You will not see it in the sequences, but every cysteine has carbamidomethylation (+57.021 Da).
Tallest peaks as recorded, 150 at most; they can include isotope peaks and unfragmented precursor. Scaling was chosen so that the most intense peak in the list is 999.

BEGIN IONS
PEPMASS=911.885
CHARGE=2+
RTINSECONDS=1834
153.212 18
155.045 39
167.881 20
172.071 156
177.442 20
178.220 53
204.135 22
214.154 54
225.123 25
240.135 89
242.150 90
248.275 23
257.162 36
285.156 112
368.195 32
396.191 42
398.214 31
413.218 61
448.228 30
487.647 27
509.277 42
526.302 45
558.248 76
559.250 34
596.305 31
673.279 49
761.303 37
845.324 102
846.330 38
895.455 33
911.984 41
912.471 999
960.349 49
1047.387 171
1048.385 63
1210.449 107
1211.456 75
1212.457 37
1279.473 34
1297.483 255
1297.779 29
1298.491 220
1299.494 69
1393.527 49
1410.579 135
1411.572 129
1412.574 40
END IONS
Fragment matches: 155.045 [b2-NH3], 172.071 [b2], 204.135 [y2], 214.154 [int IQ-CO], 242.150 [int IQ], 257.162 [a3], 285.156 [b3], 396.191 [b4-NH3], 398.214 [y4], 413.218 [b4], 509.277 [b5-NH3], 526.302 [b5], 558.248 [y5], 559.250 [y5 iso1], 596.305 [b6-NH3], 673.279 [y6], 761.303 [y14-NH3^2], 845.324 [y8], 846.330 [y8 iso1], 960.349 [y9], 1047.387 [y10], 1048.385 [y10 iso1], 1210.449 [y11], 1211.456 [y11 iso1], 1212.457 [y11 iso2], 1279.473 [y12-H2O], 1297.483 [y12], 1298.491 [y12 iso1], 1299.494 [y12 iso2], 1393.527 [y13-NH3], 1410.579 [y13], 1411.572 [y13 iso1], 1412.574 [y13 iso2]
Candidate sequences:
1. GNIQLSYSDGDDCGHGK - 0.99
PTMs: only the fixed ones; Formula: C73H111N23O30S; Monoisotopic mass: 1821.7588 Da; Bond coverage: 12 of 16; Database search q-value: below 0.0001

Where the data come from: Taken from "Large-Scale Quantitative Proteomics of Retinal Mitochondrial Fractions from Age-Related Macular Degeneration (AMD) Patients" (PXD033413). The sample analysed here came from Homo sapiens. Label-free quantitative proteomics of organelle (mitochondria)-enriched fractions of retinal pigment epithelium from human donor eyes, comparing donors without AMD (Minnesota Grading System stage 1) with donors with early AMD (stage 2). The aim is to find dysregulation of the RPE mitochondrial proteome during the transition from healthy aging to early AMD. Sample details: material: retinal pigment epithelium, organelle-enriched fraction; clinical group: no AMD (Minnesota Grading System stage 1). The digestion used trypsin. Spectrometer: Orbitrap Fusion Lumos.